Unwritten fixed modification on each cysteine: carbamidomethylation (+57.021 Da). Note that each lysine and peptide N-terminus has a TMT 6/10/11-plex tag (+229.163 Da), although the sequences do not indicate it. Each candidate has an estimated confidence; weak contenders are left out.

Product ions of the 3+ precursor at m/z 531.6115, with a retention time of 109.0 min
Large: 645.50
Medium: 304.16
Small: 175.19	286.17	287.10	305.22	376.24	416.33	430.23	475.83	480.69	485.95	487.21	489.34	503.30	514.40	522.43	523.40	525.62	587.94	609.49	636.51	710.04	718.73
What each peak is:
- y1, 175.19
- y2, 304.16
- precursor-H2O³⁺, 525.62
- b8²⁺, 587.94
- b9²⁺, 645.50
- b10²⁺, 710.04
Best match: AFNIERVDDER, probability 90%
Elemental formula: C65[13C]4H110N19[15N]O23 | Precursor mass error: -1.9 ppm | Matched intensity: 82% | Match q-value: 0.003 | Source protein: NAD kinase 2, mitochondrial (Nadk2, Q1HCL7) | Species: Rattus norvegicus | Neutral mass: 1591.813 Da | Order taken from the database: A1-D8

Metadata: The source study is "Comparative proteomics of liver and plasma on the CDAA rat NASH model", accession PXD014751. Organism(s): Rattus norvegicus. Recorded for this sample: strain: Han Wistar (RjHan:WI); time: 12 weeks on diet; diet: CDAA and CSAA animals mixed in one TMT plex. The protease here was trypsin. How were the spectra acquired? On Orbitrap Fusion Lumos, using CID. Fragment m/z values are accurate only to about 0.5.